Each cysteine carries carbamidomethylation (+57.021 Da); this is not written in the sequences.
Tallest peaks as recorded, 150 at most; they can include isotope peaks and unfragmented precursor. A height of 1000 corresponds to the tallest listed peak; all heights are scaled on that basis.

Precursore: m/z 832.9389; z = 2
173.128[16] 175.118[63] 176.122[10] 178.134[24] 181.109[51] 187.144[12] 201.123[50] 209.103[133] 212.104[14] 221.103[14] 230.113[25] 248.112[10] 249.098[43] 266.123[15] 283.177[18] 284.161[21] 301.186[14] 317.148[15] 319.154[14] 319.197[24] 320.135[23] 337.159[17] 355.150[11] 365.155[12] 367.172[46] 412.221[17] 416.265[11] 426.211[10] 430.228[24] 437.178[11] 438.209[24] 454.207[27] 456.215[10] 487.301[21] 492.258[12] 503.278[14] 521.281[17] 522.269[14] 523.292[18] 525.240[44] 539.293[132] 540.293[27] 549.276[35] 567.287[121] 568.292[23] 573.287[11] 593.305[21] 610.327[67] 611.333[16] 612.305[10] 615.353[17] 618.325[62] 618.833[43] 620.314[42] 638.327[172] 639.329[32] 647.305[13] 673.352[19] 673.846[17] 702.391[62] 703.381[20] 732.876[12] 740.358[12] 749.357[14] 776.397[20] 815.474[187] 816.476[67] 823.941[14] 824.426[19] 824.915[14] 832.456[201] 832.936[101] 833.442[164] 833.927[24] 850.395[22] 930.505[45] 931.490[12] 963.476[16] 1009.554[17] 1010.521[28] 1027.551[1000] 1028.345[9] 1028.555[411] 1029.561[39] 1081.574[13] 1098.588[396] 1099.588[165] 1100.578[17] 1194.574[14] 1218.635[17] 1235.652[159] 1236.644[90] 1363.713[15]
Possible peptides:
1. LSTQHAPDISQAQIR: 99%
Modifications: none | Matched intensity: 82% | Bonds covered: 13 of 14 | Species: Cupriavidus metallidurans | Observed mass: 1663.863 Da | Peptide ends: one end was not made by the enzyme | Order taken from the database: Q13-I14
Ion assignments: 173.13 is a2, 175.12 is y1, 176.12 is y1 isotope, 181.11 is int(HA-CO), 201.12 is b2, 209.10 is int(HA), 212.10 is int(TQ-H2O), 230.11 is int(TQ), 266.12 is int(QH), 284.16 is b3-H2O, 337.16 is int(QHA), 367.17 is int(TQH), 412.22 is b4-H2O, 416.27 is y3, 430.23 is b4, 438.21 is int(TQHA), 454.21 is int(STQH), 487.30 is y4, 539.29 is a5, 540.29 is a5 isotope, 549.28 is b5-H2O, 567.29 is b5, 568.29 is b5 isotope, 610.33 is a6, 611.33 is a6 isotope, 615.35 is y5, 618.33 is y11++, 620.31 is b6-H2O, 638.33 is b6, 639.33 is b6 isotope, 673.35 is y12-H2O++, 702.39 is y6, 732.88 is y13++, 776.40 is y14++, 815.47 is y7, 816.48 is y7 isotope, 823.94 is prec-H2O++, 824.43 is prec-NH3++, 832.94 is prec++, 833.44 is prec++ isotope, 850.40 is b8, 930.51 is y8, 963.48 is b9, 1009.55 is y9-H2O, 1010.52 is y9-NH3, 1027.55 is y9, 1028.56 is y9 isotope, 1029.56 is y9 2nd isotope, 1081.57 is y10-NH3, 1098.59 is y10, 1099.59 is y10 isotope, 1218.64 is y11-NH3, 1235.65 is y11, 1363.71 is y12

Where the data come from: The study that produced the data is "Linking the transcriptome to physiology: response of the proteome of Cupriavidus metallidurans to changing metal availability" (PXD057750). Source organism: Cupriavidus metallidurans CH34. The digesting enzyme was trypsin. Note that the data were acquired on Orbitrap Exploris 480 with HCD fragmentation.